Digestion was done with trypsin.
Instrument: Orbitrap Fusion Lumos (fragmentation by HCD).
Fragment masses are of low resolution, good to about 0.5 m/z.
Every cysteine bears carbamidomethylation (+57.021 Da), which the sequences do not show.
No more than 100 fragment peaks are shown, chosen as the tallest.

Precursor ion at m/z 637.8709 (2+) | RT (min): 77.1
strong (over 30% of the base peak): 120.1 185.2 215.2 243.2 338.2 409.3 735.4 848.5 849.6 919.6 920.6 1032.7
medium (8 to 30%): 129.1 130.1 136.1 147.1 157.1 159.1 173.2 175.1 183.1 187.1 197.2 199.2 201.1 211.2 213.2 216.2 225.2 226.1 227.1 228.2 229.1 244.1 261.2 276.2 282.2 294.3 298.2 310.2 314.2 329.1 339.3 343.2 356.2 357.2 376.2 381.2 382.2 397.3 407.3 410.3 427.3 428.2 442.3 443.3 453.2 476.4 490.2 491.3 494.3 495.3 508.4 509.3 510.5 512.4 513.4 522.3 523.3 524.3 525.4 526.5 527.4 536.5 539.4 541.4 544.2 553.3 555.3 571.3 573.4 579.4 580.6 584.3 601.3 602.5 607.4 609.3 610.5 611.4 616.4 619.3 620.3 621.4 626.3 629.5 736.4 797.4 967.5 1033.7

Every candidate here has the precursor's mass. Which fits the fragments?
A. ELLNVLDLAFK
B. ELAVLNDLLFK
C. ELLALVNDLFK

ELLALVNDLFK, choice C. Count of matched b and y ions: 8 for A, 8 for B and 12 for C.

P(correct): 0.99
Annotated peaks:
| m/z | ion |
|---|---|
| 147.1 | y1 |
| 294.3 | y2 |
| 407.3 | y3 |
| 522.3 | y4 |
| 735.4 | y6 |
| 848.5 | y7 |
| 919.6 | y8 |
| 1032.7 | y9 |
| 243.2 | b2 |
| 356.2 | b3 |
| 427.3 | b4 |
| 129.1 | y1-H2O |
| 276.2 | y2-H2O |
| 619.3 | y5-NH3 |
| 225.2 | b2-H2O |
| 338.2 | b3-H2O |
| 409.3 | b4-H2O |
| 215.2 | a2 |
| 120.1 | imm. F |
| 410.3 | b4-H2O isotope |
| 523.3 | y4 isotope |
| 849.6 | y7 isotope |
| 920.6 | y8 isotope |
| 1033.7 | y9 isotope |